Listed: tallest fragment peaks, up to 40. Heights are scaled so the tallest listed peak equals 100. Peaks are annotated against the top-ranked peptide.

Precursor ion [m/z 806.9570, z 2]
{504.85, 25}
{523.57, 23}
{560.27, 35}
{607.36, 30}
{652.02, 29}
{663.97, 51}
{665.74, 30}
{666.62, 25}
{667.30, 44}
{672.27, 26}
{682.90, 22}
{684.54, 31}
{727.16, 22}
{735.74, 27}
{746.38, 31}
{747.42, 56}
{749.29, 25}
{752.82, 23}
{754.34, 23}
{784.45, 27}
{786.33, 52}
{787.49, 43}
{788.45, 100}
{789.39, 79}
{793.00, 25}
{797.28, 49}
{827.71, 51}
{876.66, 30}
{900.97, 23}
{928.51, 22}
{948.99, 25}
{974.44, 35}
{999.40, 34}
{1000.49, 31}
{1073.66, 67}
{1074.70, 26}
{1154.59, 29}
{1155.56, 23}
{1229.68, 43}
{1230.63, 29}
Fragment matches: 560.27 y5, 746.38 y6 +W, 974.44 y8 +DL, 1073.66 y9 +V, 1229.68 y11 +GV, 754.34 b8, 1154.59 b11 +LWT, 1074.70 y9 isotope, 1230.63 y11 isotope
Proposed sequence: AVNVGVVDLWTAIQK (0.99)
Elemental formula: C74H121N19O21; Calculated mass: 1611.8984 Da; Mass error: +0.6 ppm; Matched intensity: 22%; From protein: SGNH hydrolase-type esterase domain-containing protein (KP509_34G059900, A0A8T2QMN3); Position in protein: 169-183; Taxon: Ceratopteris richardii; Observed mass: 1611.899 Da; Order not shown by the fragments: A1-V4, G5-V6, A12-K15

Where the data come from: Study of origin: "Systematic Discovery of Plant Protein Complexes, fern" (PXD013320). Sample species: Ceratopteris richardii. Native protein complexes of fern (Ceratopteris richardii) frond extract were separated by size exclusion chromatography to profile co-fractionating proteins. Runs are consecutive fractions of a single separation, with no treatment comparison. Conditions of this sample: run type: fraction series; material: frond extract; extract: native extract, size exclusion chromatography. Digestion was done with trypsin. Analysis was carried out on Orbitrap Fusion. Fragment m/z values are accurate only to about 0.5.